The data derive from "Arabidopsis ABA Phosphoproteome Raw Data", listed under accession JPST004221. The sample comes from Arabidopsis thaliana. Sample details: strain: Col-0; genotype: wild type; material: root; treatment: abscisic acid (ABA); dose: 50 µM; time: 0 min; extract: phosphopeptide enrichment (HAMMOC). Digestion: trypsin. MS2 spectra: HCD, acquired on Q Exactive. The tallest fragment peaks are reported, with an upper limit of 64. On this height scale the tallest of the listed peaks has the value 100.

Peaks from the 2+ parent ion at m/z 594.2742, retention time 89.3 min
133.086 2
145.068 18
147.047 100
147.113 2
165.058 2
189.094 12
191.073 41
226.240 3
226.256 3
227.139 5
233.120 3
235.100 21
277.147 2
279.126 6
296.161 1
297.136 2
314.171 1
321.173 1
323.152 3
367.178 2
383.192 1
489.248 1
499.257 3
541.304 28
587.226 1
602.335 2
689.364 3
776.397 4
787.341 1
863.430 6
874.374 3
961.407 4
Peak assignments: 863.43 [y8-H3PO4], 227.14 [b2], 776.40 [y7-H3PO4], 961.41 [y8], 874.37 [y7], 689.36 [y6-H3PO4], 147.11 [y1], 602.34 [y5-H3PO4], 787.34 [y6], 314.17 [b3], 489.25 [y4-H3PO4], 383.19 [b4-H2O], 296.16 [b3-H2O], 587.23 [y4]
Suggested sequence: [Acetyl]-ALSSSLS[Phospho]C[Carbamidomethyl]IK
How sure: strong
Modifications: acetylation on the N-terminus, phosphorylation on S7 and carbamidomethylation on C8; Formula: C46H83N12O20PS; Monoisotopic mass: 1186.5305 Da; Intensity explained: 12%; Bonds covered: 5 of 9; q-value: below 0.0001; Measured neutral mass: 1186.534 Da; Order taken from the database: A1-L2, S5-L6, S7-I9